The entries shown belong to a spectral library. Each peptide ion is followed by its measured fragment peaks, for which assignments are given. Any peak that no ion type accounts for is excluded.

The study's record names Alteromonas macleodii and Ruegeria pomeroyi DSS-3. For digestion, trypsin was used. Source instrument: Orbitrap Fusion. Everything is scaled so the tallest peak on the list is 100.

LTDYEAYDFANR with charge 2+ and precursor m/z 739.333
175.119 <36> y1+, 187.144 <46> a2+, 197.128 <24> b2-H2O+, 201.088 <9> int(EA), 215.139 <33> b2+, 217.081 <18> int(TD)
251.102 <44> int(DY-CO), 265.118 <11> int(YE-CO), 272.134 <11> y2-NH3+, 279.097 <22> int(DY), 289.162 <10> y2+, 293.112 <23> int(YE)
312.155 <46> b3-H2O+, 330.165 <39> b3+, 334.139 <7> int(DFA), 360.197 <17> y3+, 364.151 <15> int(YEA), 380.145 <12> int(TDY)
408.140 <13> int(DYE), 479.175 <8> int(DYEA), 490.238 <7> y4-NH3+, 507.267 <92> y4+, 509.187 <8> int(TDYE), 622.293 <44> y5+
785.357 <63> y6+, 856.393 <100> y7+, 967.423 <10> y8-H2O+, 985.435 <64> y8+, 1148.499 <37> y9+, 1263.526 <56> y10+
1264.527 <60> y10+ M+1, 1364.569 <12> y11+, 1365.581 <16> y11+ M+1
Match probability: 99%